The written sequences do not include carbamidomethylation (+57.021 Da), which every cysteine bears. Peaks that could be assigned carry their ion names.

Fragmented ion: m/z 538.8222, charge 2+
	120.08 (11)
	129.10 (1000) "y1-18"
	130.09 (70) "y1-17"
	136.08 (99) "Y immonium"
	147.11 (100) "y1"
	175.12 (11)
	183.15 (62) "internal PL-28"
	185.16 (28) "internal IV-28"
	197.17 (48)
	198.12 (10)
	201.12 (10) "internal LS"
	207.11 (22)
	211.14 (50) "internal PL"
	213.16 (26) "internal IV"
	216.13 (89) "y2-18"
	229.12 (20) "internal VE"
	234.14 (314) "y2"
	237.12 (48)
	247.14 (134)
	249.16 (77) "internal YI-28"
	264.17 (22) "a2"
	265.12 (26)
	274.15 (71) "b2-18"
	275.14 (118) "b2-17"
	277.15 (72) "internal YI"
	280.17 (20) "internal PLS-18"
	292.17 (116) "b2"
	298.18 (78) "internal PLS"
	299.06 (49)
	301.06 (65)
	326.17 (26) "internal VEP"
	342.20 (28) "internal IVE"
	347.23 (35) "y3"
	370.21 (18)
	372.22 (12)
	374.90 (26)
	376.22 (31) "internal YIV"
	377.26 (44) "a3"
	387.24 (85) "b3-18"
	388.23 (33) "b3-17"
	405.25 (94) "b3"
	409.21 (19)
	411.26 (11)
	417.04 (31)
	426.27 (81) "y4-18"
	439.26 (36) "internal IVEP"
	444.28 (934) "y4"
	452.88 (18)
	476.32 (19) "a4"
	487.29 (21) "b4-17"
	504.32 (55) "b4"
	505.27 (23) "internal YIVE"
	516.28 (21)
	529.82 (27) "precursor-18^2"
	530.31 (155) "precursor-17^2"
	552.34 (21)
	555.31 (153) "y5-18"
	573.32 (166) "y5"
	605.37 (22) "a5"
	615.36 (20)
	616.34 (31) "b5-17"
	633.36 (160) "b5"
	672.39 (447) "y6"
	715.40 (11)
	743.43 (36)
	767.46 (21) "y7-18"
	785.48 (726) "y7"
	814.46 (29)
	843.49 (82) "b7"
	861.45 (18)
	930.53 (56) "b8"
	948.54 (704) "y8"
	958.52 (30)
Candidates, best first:
#1 KYIVEPLSK 0.99
PTMs: none; Chemical formula: C51H85N11O14; Calculated mass: 1075.6277 Da; Precursor mass error: +1.9 ppm; Matched intensity: 90%; Cleavages seen: 8 of 8; Species: Homo sapiens; Neutral mass: 1075.630 Da

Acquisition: The specimen is from Homo sapiens. The proteins underwent trypsin digestion. Ions fragmented via HCD.